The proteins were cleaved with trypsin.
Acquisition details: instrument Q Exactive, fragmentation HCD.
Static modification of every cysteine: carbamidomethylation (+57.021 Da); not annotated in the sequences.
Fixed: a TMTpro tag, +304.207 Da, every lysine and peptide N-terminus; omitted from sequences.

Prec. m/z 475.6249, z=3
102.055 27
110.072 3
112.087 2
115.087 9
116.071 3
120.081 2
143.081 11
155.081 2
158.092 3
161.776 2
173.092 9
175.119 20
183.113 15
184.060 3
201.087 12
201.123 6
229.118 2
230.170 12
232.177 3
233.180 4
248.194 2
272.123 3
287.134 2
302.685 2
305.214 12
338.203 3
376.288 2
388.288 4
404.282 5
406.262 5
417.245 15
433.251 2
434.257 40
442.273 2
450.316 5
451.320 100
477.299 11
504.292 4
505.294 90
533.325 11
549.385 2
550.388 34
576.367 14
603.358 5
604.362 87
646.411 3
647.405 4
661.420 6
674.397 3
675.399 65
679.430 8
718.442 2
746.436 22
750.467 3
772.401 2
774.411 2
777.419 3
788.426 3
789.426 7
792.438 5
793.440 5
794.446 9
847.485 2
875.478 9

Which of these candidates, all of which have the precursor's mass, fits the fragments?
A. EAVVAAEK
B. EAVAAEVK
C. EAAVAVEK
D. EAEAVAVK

The peptide is EAVAAEVK (B).

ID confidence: high
Ion assignments:
102.055 → Imm-E
115.087 → internal AA-CO
143.081 → internal AA
173.092 → internal AE-CO
201.087 → internal AE
201.123 → internal EV-CO
229.118 → internal EV
272.123 → internal AAE
305.214 → whole tag
406.262 → a(1)+
434.257 → b(1)+
451.320 → y(1)+
477.299 → a(2)+
505.294 → b(2)+
550.388 → y(2)+
576.367 → a(3)+
604.362 → b(3)+
647.405 → a(4)+
661.420 → y(3)-H2O+
675.399 → b(4)+
679.430 → y(3)+
718.442 → a(5)+
746.436 → b(5)+
750.467 → y(4)+
847.485 → a(6)+
875.478 → b(6)+